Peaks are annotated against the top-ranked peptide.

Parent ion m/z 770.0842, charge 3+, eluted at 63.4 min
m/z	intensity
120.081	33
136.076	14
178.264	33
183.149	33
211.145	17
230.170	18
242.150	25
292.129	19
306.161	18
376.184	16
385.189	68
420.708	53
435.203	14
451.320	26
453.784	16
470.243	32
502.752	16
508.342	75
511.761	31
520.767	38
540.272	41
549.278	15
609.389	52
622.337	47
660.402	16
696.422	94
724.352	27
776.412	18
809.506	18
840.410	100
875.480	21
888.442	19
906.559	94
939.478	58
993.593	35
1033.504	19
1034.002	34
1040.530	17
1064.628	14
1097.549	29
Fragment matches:
b5	840.410
y4	696.422
y6	906.559
y2	508.342
b6	939.478
y3	609.389
b3	622.337
y7	993.593
imm F	120.081
internal-PL-CO	183.149
b8	1097.549
y1	451.320
b6-CH4SO	875.480
y5	809.506
b5-CH4SO	776.412
internal-PL	211.145
b7	1040.530
y6(2+)	453.784
y8	1064.628
Candidates, best first:
1. [TMTpro]-TTDM[Oxidation]AVTGFASPLSTGK[TMTpro] | 99%
Elemental formula: C88[13C]14H168N20[15N]4O33S | Calculated mass: 2307.2277 Da | Precursor error: +1.3 ppm | Intensity explained: 59% | Bond coverage: 13 of 16 | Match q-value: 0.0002 | Protein match: Collagen alpha-1(XV) chain (Col15a1, O35206) | Residues: 1323-1339 | Protein's organism: Mus musculus | Order not shown by the fragments: T1-D3, M4-A5

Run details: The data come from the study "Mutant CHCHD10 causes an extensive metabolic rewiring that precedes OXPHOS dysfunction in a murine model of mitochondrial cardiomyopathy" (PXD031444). The sample was taken from Mus musculus. Conditions of this sample: material: heart. Protease for the digest: trypsin. Setup: Orbitrap Fusion Lumos, HCD.